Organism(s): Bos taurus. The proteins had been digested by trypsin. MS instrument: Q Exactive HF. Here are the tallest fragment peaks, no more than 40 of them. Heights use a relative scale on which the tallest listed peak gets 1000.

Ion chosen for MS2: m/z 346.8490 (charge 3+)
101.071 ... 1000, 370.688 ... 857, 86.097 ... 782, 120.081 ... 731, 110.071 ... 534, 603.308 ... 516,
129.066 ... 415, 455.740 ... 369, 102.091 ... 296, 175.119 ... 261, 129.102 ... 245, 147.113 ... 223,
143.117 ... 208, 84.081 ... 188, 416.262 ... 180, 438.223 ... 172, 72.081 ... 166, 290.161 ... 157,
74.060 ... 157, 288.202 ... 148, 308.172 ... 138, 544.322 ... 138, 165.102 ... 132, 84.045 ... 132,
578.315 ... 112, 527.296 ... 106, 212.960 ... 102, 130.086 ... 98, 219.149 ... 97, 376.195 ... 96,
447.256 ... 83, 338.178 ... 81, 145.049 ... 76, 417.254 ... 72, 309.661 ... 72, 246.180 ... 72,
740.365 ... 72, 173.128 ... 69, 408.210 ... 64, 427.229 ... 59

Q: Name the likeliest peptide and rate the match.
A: GAGLHGELER
Match confidence: confident

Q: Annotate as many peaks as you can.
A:
84.05  immonium E-H2O
86.10  immonium L/I
101.07  a2
110.07  immonium H
129.07  b2
175.12  y1
308.17  int(GLH)
370.69  y6²⁺
427.23  y7²⁺
455.74  y8²⁺
603.31  y5
740.37  y6

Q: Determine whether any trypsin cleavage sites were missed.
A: None present.

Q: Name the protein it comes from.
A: UFM1 specific peptidase 1 (UFSP1, F1MIM7), residues 40 to 49.